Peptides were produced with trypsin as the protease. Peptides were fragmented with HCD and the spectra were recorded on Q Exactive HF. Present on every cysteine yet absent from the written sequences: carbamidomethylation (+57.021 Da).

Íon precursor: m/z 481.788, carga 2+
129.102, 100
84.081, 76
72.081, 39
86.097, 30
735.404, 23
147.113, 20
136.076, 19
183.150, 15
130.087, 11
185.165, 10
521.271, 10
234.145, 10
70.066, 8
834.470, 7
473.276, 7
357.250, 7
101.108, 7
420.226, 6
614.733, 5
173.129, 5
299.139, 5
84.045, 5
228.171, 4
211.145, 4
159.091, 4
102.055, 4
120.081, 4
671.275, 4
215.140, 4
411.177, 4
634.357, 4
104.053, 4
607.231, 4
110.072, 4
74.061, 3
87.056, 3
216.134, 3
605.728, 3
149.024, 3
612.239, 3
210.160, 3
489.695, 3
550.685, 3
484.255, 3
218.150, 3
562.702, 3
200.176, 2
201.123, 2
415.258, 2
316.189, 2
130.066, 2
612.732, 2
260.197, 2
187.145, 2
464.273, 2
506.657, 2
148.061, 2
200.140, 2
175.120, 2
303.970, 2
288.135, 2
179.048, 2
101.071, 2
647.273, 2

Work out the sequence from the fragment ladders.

Neutral precursor mass: 961.561 Da, from m/z 481.788 at charge 2+.

In the y series, reading runs from the C-terminus and begins at water plus a proton (19.018):
y1 147.113: +128.095 = K
y2 234.145: +87.032 = S
y3 420.226: +186.081 = W
y4 521.271: +101.045 = T
y5 634.357: +113.086 = L/I
y6 735.404: +101.047 = T
y7 834.470: +99.066 = V
Remainder from the last y ion to MH+: 128.10 = K

The spectrum is assigned to KVTITWSK, calculated mass 961.560 Da. The ladders do not distinguish L from I.

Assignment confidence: 0.99
Explained peaks: Imm-V (72.081), Imm-T (74.061), Imm-K-NH3 (84.081), Imm-L/I (86.097), a_1 (101.108), y_1-H2O (129.102), y_1-NH3 (130.087), y_1 (147.113), Imm-W (159.091), a_2 (200.176), b_2-H2O (210.160), b_2-NH3 (211.145), y_2-H2O (216.134), b_2 (228.171), y_2 (234.145), int(TIT) (316.189), int(VTIT) (415.258), y_3 (420.226), prec-NH3^2+ (473.276), y_4 (521.271), y_5 (634.357), y_6 (735.404), y_7 (834.470)